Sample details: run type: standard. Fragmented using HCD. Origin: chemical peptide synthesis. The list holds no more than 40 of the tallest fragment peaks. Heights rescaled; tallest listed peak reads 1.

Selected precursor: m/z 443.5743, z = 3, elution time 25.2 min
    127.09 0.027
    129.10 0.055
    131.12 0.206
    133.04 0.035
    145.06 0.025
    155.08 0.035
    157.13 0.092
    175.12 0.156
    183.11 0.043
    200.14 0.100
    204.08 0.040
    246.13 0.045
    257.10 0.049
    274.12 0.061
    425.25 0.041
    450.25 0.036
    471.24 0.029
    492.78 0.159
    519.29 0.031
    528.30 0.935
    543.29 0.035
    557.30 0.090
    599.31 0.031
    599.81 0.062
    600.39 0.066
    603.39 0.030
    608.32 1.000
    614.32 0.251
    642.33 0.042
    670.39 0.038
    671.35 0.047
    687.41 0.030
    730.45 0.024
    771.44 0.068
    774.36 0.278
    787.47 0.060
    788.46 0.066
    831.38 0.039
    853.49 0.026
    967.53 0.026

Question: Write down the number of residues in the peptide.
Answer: Number of residues: 12.

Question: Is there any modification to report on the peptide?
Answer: Yes, this peptide carries carbamidomethylation on C2.

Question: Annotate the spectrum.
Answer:
m/z 127.09: internal GP-28
m/z 133.04: immonium C(cam)
m/z 155.08: internal GP
m/z 175.12: y(1)
m/z 246.13: a(2)
m/z 274.12: b(2)
m/z 425.25: y(4)-17
m/z 492.78: y(9)^2+
m/z 519.29: y(10)-18^2+
m/z 528.30: y(10)^2+
m/z 557.30: y(5)
m/z 599.31: y(11)-18^2+
m/z 599.81: y(11)-17^2+
m/z 608.32: y(11)^2+
m/z 670.39: y(6)
m/z 771.44: y(7)
m/z 967.53: y(9)-17

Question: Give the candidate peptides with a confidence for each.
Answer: LC[Carbamidomethyl]AGRTLDGPIR (99%)

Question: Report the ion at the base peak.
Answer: What appears at m/z 608.32 is y(11)^2+, namely the last 11 residues (CAGRTLDGPIR), charge 2+.